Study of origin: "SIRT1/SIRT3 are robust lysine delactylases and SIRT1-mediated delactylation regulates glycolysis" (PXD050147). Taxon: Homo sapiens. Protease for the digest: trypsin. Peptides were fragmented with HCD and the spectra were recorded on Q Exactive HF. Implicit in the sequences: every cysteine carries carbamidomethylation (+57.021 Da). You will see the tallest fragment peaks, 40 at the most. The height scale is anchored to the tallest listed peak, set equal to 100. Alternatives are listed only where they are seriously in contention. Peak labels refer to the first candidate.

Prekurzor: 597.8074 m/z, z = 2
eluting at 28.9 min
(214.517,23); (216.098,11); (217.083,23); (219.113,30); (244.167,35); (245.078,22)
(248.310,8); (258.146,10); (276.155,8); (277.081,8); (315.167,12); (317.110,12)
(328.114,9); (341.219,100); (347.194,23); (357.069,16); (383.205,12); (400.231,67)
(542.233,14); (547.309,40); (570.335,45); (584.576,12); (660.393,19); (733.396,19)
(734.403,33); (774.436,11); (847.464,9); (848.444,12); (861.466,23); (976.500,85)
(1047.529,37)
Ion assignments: y(2) (276.155) | y(3) (347.194) | y(4) (547.309) | y(5) (660.393) | y(6) (774.436) | y(7) (861.466) | y(8) (976.500) | y(9) (1047.529) | b(2) (219.113) | y(2)-H2O (258.146) | internal SNL (315.167) | internal DSN (317.110)
Call: FADSNLK[+72.0211]AEK 0.90
PTMs: lactylation on K7
Elemental formula: C52H83N13O19
Calculated mass: 1193.5928 Da
Precursor mass error: +6.2 ppm
Backbone bonds with an ion: 8 of 9
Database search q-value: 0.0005
Measured neutral mass: 1193.600 Da
Residues the ladder does not order: E9-K10